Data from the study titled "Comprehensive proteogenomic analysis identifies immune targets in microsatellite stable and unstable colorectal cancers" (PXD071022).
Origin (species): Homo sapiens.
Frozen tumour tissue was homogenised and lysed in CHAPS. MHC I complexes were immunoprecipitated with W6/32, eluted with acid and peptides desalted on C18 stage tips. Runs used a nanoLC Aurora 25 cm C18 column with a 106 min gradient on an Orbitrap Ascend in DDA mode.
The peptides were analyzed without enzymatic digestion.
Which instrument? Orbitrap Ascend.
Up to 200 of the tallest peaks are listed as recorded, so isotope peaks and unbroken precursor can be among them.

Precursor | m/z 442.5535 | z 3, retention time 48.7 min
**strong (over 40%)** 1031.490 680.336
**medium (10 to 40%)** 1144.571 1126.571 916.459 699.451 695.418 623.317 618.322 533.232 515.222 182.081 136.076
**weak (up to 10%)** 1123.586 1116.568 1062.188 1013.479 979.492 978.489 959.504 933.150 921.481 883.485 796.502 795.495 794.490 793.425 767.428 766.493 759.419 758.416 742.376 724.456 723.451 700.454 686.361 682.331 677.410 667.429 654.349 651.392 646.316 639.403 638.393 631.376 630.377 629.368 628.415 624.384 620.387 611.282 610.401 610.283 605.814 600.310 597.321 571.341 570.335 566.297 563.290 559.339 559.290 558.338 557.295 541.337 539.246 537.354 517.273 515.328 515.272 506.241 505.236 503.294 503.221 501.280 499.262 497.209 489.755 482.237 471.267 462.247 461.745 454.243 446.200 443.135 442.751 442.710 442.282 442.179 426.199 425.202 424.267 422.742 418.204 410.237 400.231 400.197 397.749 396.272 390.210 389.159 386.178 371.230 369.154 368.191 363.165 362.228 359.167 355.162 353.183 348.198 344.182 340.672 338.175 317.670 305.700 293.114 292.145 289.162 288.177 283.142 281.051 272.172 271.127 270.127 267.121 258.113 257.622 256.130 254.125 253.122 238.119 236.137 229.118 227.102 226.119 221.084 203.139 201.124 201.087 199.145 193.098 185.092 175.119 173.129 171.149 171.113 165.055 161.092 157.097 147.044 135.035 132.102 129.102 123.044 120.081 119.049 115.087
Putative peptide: DSRSSLGGRDLY, firm, 99%
Modifications: none
Precursor mass error: +1.2 ppm
Intensity explained: 51%
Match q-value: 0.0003
Protein match: DBIRD complex subunit ZNF326 (ZNF326, Q5BKZ1)
Location: 78-89
Species: Homo sapiens
Assigned peaks:
m/z 136.076: Imm-Y
m/z 171.113: int LG
m/z 173.129: int SL-CO
m/z 182.081: y1
m/z 201.124: int SL
m/z 229.118: int DL
m/z 258.113: b5-H2O 2+
m/z 267.121: b5 2+
m/z 340.672: y6 2+
m/z 359.167: b3
m/z 386.178: int GGRD
m/z 418.204: a4
m/z 446.200: b4
m/z 505.236: a5
m/z 506.241: a5 iso1
m/z 515.222: b5-H2O
m/z 533.232: b5
m/z 566.297: y4
m/z 605.814: y11 2+
m/z 618.322: a6
m/z 623.317: y5
m/z 646.316: b6
m/z 680.336: y6
m/z 793.425: y7
m/z 916.459: b9
m/z 1013.479: b10-H2O
m/z 1031.490: b10
m/z 1123.586: y10
m/z 1126.571: b11-H2O
m/z 1144.571: b11